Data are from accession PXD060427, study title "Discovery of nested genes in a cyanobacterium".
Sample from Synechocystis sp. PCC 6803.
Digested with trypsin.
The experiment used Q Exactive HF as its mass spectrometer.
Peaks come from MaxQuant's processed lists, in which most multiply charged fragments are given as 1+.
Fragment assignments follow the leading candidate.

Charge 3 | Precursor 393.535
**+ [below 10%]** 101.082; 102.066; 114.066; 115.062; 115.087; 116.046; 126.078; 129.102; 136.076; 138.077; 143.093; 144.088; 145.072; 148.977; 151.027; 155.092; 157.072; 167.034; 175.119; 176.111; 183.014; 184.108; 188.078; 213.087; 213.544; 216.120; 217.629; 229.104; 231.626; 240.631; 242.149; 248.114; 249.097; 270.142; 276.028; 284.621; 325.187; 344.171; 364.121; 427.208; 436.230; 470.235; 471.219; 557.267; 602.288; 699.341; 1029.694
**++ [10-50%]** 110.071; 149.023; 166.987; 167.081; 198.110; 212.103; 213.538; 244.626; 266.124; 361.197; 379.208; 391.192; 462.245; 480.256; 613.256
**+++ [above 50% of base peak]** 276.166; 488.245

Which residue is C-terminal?
Arginine [R].

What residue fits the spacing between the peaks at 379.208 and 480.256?
Gap of 101.048 observed, consistent with residue mass 101.048 for threonine (T).

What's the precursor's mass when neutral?
Mass (neutral) 1177.583 Da, computed as (m/z − 1.00728) × 3.

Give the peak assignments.
175.119 [y1 +R]; 276.166 [y2 +T]; 391.192 [y3 +D]; 488.245 [y4 +P]; 244.626 [y4²⁺]; 602.288 [y5 +N]; 699.341 [y6 +P]; 266.124 [b2 +HQ]; 379.208 [b3 +L]; 480.256 [b4 +T]; 240.631 [b4²⁺]; 470.235 [y4-H2O]; 471.219 [y4-NH3]; 248.114 [b2-H2O]; 249.097 [b2-NH3]; 361.197 [b3-H2O]; 462.245 [b4-H2O]; 231.626 [b4-H2O²⁺]; 184.108 [int. PN-CO]; 212.103 [int. PN]; 213.087 [int. PD]; 242.149 [int. QL]; 110.071 [immonium H]

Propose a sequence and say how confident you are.
HQLTPNPDTR (prob. 99%)